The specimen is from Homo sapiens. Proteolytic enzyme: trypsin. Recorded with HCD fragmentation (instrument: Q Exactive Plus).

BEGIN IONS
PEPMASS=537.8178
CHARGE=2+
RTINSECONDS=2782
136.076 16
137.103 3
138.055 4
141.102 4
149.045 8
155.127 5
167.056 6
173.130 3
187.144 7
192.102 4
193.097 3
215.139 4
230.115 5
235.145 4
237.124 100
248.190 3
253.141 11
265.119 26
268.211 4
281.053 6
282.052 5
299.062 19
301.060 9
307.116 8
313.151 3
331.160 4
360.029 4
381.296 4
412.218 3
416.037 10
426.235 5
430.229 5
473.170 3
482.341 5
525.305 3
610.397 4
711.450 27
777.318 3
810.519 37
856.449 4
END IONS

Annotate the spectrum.
237.124 (a(2)), 810.519 (y(7)), 711.450 (y(6)), 265.119 (b(2)), 136.076 (Imm-Y), 187.144 (internal TL-CO), 482.341 (y(4)), 155.127 (y(1)), 230.115 (internal TQ), 430.229 (internal VTQT), 610.397 (y(5)), 268.211 (y(2)), 215.139 (internal TL), 381.296 (y(3)), 331.160 (internal TQT), 313.151 (internal TQT-H2O)

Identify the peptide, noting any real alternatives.
TYVTQTLLK(+8.01)
Posterior probability: 99%

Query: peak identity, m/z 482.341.
Ion y(4) is the peak at m/z 482.341: the last 4 residues (TLLK), charge 1+.

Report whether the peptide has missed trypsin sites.
No.